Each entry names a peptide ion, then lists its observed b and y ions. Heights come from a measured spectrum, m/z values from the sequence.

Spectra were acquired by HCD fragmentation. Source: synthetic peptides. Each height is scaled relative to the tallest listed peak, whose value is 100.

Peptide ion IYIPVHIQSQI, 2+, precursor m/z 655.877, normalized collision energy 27
132.102 2 y1
260.160 2 y2
277.155 100 b2
347.193 3 y3
390.239 11 b3
461.261 3 y8++
475.251 1 y4
517.803 5 y9++
590.330 1 b10++
723.419 2 b6
725.394 5 y6
836.503 2 b7
921.515 59 y8
964.561 5 b8
1034.599 18 y9
1051.594 2 b9
1179.652 2 b10
1197.663 3 y10

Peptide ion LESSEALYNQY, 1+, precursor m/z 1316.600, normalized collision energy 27
243.134 13 b2
310.140 29 y2
330.166 15 b3
424.183 21 y3
546.241 25 b5
587.246 22 y4
617.278 100 b6
730.362 68 b7
893.425 52 b8
1007.468 23 b9
1135.527 59 b10

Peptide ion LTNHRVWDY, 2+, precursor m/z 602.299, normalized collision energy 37
182.081 54 y1
215.139 29 b2
297.108 29 y2
311.675 25 b5++
361.209 8 b6++
466.241 6 b4
483.187 6 y3
495.233 13 y7++
511.762 15 b8++
545.757 12 y8++
622.342 58 b5
738.357 64 y5
875.416 91 y6
989.459 100 y7
1022.517 13 b8
1090.506 60 y8

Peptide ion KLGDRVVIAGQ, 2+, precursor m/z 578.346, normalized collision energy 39
147.076 100 y1
204.098 65 y2
242.186 9 b2
275.135 14 y3
335.206 5 b6++
384.740 25 b7++
414.235 5 b4
441.282 6 b8++
476.801 8 b9++
505.311 5 b10++
570.336 17 b5
669.404 11 b6
742.457 15 y7
768.473 45 b7
881.557 32 b8
914.505 72 y9
952.594 17 b9
1009.615 29 b10
1027.589 52 y10